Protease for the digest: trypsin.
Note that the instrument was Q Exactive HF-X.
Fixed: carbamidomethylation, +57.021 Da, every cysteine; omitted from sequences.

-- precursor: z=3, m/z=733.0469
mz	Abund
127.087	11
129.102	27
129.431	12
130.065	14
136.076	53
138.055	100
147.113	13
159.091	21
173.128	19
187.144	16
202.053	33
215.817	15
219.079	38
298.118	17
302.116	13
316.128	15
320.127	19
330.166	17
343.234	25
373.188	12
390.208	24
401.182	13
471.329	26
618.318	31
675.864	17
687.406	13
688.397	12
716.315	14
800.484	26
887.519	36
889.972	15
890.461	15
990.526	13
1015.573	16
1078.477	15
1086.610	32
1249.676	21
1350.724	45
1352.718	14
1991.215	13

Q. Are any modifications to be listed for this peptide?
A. Yes, modified as follows: oxidation on M2.

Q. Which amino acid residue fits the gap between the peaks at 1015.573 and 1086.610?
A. The step is 71.037; alanine (A) has residue mass 71.037 and matches it.

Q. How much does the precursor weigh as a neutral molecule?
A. Multiplying (m/z − 1.00728) by 3 gives a neutral mass of 2196.119 Da.

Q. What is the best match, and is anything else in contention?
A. AM[Oxidation]TVEWITYAQSLTDKPVK
Confidence in the match: confident
Other possibilities: none

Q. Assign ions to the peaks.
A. 147.113 = y1, 343.234 = y3, 471.329 = y4, 687.406 = y6, 800.484 = y7, 887.519 = y8, 1015.573 = y9, 1086.610 = y10, 1249.676 = y11, 1350.724 = y12, 675.864 = y12++, 889.972 = y15++, 219.079 = b2, 320.127 = b3, 129.102 = y1-H2O, 302.116 = b3-H2O, 401.182 = b4-H2O, 716.315 = b6-H2O, 298.118 = int(EW-H2O), 316.128 = int(EW), 330.166 = int(TVE), 136.076 = imm. Y, 159.091 = imm. W

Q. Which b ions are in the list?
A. b2 and b3.

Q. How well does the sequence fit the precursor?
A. Since the calculated m/z is 733.0452, the error works out to +2.4 ppm.

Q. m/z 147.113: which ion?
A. The signal at m/z 147.113 corresponds to y1, namely the last residue (K), charge 1+.

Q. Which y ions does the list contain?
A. y1, y3, y4, y6, y7, y8, y9, y10, y11, y12 and y15.